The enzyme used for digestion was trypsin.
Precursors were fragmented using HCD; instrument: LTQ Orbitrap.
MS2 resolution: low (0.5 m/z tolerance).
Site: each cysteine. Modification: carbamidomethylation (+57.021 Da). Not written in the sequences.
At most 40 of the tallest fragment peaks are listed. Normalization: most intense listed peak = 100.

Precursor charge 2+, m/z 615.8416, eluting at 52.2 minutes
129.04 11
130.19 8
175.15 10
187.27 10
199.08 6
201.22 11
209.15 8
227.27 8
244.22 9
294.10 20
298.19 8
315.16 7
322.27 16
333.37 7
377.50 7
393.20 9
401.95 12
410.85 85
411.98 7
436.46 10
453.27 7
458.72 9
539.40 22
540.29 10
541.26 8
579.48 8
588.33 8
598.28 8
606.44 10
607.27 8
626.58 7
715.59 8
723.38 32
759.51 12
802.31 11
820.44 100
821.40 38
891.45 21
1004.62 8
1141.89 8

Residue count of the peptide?
Residue count: 12.

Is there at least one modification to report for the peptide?
The answer is no.

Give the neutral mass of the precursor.
Subtract 1.00728 from the m/z and multiply the result by 2: 1229.669 Da.

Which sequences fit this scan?
EPIAPPSPPTPK (99%)

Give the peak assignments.
y2 at 244.22, y5 at 539.40, y7 at 723.38, y8 at 820.44, y8++ at 410.85, y9 at 891.45, y10 at 1004.62, y1-H2O at 129.04, y8-H2O++ at 401.95, b2-H2O at 209.15, b3-H2O at 322.27, b4-H2O at 393.20, b6-NH3 at 588.33, a2 at 199.08, y5 13C at 540.29, y8 13C at 821.40

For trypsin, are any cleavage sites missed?
It has none.

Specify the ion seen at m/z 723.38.
The peak at m/z 723.38 comes from y7, that is, the last 7 residues (PSPPTPK), charge 1+.